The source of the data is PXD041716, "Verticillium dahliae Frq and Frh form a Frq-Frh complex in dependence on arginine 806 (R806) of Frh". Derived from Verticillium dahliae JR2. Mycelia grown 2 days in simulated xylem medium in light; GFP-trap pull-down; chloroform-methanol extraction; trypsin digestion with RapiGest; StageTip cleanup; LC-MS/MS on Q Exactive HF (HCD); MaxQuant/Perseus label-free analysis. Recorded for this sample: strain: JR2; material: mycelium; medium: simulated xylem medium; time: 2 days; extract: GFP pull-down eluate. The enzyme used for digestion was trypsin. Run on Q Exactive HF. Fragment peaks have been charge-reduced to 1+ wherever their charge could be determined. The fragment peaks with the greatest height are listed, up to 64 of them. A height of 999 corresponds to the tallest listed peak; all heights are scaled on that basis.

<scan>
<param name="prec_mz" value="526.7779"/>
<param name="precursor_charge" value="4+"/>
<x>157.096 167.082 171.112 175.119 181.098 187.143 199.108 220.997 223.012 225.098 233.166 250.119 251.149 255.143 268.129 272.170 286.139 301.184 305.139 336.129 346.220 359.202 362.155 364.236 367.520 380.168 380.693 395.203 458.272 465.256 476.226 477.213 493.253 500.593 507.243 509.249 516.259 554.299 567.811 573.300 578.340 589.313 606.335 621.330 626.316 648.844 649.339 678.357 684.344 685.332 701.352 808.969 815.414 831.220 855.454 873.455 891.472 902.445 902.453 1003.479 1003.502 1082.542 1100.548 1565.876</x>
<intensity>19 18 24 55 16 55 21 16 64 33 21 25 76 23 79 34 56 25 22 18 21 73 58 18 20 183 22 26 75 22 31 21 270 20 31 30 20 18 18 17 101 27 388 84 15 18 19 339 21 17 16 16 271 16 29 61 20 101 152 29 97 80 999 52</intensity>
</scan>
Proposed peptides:
1) NQHLLPSTLPTSHGYVSPR	firm
Molecular formula: C93H146N28O28
Precursor error: -1.7 ppm
Share of listed intensity explained: 81%
Residues whose order the peaks leave open: N1-H3, S7-T8
Peak labels:
| m/z | ion |
|---|---|
| 171.11 | internal PT-CO |
| 175.12 | y(1) |
| 181.10 | internal PT-H2O |
| 199.11 | internal PT |
| 225.10 | b(2)-H2O |
| 251.15 | internal HL |
| 255.14 | y(2)-NH3 |
| 268.13 | internal PST-H2O |
| 272.17 | y(2) |
| 286.14 | internal PST |
| 359.20 | y(3) |
| 362.16 | b(3)-H2O |
| 364.24 | internal HLL |
| 367.52 | y(10) 3+ |
| 380.17 | b(3) |
| 458.27 | y(4) |
| 465.26 | a(4) |
| 476.23 | b(4)-NH3 |
| 493.25 | b(4) |
| 578.34 | a(5) |
| 589.31 | b(5)-NH3 |
| 606.34 | b(5) |
| 621.33 | y(5) |
| 648.84 | y(12)-H2O 2+ |
| 649.34 | y(12)-NH3 2+ |
| 678.36 | y(6) |
| 701.35 | y(13) 2+ |
| 815.41 | y(7) |
| 873.46 | b(16) 2+ |
| 891.47 | b(8) |
| 902.45 | y(8) |
| 1003.50 | y(9) |
| 1082.54 | y(10)-H2O |
| 1100.55 | y(10) |